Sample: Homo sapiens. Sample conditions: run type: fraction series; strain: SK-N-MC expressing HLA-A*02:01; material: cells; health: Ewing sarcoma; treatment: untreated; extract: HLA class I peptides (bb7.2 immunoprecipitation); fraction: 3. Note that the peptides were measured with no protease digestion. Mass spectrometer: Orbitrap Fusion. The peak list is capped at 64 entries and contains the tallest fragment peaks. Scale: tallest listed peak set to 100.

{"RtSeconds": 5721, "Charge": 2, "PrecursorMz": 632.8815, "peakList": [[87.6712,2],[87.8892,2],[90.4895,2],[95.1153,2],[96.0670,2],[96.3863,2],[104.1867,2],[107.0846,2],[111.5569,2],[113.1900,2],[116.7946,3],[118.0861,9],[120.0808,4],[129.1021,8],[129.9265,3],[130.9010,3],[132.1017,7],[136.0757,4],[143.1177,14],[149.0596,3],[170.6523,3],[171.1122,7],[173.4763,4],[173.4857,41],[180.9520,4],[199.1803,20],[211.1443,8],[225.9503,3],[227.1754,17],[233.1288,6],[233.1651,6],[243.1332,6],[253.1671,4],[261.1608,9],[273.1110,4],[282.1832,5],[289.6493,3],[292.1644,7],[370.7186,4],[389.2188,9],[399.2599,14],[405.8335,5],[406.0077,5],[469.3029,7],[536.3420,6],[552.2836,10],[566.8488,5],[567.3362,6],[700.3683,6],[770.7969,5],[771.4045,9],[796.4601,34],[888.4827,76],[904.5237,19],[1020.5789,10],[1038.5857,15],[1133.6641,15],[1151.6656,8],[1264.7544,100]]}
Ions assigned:
y1 132.1017
imm Y 136.0757
a2 199.1803
b2 227.1754
int. PYK 389.2188
b4 469.3029
y4 536.3420
int. PYKY 552.2836
b9²⁺ 567.3362
y6 796.4601
b8 1020.5789
y8 1038.5857
b9 1133.6641
y9 1151.6656
p 1264.7544
Leading candidate: ILLEPYKYLL (prob. 99%)
Calculated mass: 1263.7479 Da | Explained intensity: 45% | Protein match: Geranylgeranyl pyrophosphate synthase (GGPS1, O95749) | Residues: 11-20 | Species: Homo sapiens | Observed mass: 1263.748 Da